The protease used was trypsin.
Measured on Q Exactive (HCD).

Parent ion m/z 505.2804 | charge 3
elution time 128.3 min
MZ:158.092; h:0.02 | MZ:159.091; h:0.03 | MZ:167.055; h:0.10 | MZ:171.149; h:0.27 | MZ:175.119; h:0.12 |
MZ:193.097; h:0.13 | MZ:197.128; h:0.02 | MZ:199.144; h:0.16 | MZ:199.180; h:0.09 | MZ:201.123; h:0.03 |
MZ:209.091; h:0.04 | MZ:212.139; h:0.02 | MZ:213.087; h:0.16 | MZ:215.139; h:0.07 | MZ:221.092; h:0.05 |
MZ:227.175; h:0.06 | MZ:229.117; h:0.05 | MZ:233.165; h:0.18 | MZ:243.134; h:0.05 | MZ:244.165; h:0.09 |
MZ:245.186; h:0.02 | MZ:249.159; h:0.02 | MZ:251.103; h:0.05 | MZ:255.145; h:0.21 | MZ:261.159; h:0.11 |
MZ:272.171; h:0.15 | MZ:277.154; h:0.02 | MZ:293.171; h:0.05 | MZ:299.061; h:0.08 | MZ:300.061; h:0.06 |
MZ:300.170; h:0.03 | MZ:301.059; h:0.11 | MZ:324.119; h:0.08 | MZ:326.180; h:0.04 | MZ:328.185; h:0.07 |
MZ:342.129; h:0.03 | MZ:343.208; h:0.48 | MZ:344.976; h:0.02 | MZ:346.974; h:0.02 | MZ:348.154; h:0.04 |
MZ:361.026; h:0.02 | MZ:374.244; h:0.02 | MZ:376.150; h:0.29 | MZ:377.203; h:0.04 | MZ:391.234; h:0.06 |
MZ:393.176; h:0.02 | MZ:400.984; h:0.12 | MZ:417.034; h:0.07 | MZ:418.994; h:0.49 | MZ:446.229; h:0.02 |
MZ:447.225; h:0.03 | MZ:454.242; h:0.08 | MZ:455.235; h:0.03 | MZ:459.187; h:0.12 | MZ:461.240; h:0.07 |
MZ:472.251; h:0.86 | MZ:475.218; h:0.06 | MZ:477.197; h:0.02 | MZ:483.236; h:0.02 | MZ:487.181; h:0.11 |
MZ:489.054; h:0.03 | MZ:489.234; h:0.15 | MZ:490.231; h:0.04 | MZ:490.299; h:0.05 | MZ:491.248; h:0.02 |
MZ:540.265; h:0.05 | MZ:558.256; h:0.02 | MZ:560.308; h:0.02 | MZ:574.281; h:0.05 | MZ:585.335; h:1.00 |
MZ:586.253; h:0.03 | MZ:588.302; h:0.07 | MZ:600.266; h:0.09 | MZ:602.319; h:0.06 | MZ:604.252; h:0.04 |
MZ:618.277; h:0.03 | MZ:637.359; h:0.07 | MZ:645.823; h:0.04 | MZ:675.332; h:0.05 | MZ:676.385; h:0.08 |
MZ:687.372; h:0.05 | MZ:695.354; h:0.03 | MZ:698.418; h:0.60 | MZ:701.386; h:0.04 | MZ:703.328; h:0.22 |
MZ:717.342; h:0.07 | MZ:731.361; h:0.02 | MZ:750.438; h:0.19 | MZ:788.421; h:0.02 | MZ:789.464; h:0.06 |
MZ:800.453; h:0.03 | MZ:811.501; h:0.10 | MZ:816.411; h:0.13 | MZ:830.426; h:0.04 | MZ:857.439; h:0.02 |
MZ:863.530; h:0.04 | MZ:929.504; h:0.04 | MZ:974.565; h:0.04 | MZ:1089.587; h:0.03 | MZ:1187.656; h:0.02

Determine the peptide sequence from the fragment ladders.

The neutral mass of the precursor (m/z 505.2804, 3+) is 1512.819 Da.

y ions in order from the C-terminus, measured from water plus a proton (19.018):
y1 175.119: +156.101 = R
y2 272.171: +97.052 = P
y3 343.208: +71.037 = A
y4 472.251: +129.043 = E
y5 585.335: +113.084 = L/I
y6 698.418: +113.083 = L/I
y7 811.501: +113.083 = L/I
y8 974.565: +163.064 = Y
y9 1089.587: +115.022 = D
Whole peptide (MH+) minus the last y ion: 424.24 = a gap, not read here

b series | from N-terminus | start H+ (1.007):
b2 199.144: +198.137 = possibly V + V
b3 328.185: +129.041 = E
b5 540.265: +212.080 = perhaps D + P (order unknown)
b6 703.328: +163.063 = Y
b7 816.411: +113.083 = L/I
b8 929.504: +113.093 = L/I

From b 328.185, y 1089.587 and the neutral mass: 97.06 = P

These steps get as far as [198.137 Da]EPDYLLLEAPR, leaving the gaps open. L stands for leucine or isoleucine, which have the same mass.

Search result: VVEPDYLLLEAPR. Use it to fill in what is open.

VV weighs 198.137, for the gap of 198.137.
Calculated mass 1512.819 Da; observed 1512.819 Da.

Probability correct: 99%
Peak assignments:
158.092: y1-17
171.149: a2
175.119: y1
199.144: b2
199.180: internal-LL-28
201.123: internal-VE-28
213.087: internal-PD
215.139: internal-LE-28
227.175: internal-LL
229.117: internal-VE
243.134: internal-LE
249.159: internal-YL-28
255.145: y2-17
272.171: y2
277.154: internal-YL
293.171: y5^2+
324.119: internal-EPD-18
326.180: y3-17
328.185: b3
342.129: internal-EPD
343.208: y3
376.150: internal-PDY
454.242: y4-18
472.251: y4
489.234: internal-PDYL
540.265: b5
585.335: y5
602.319: internal-PDYLL
675.332: a6
698.418: y6
703.328: b6
788.421: a7
811.501: y7
816.411: b7
929.504: b8
974.565: y8
1089.587: y9
Further peaks fit a co-eluting peptide: FLLFITEK, charge 2, m/z 505.80; its peaks: b2 261.159, b3 374.244, y3 377.203, y5 637.359, y6 750.438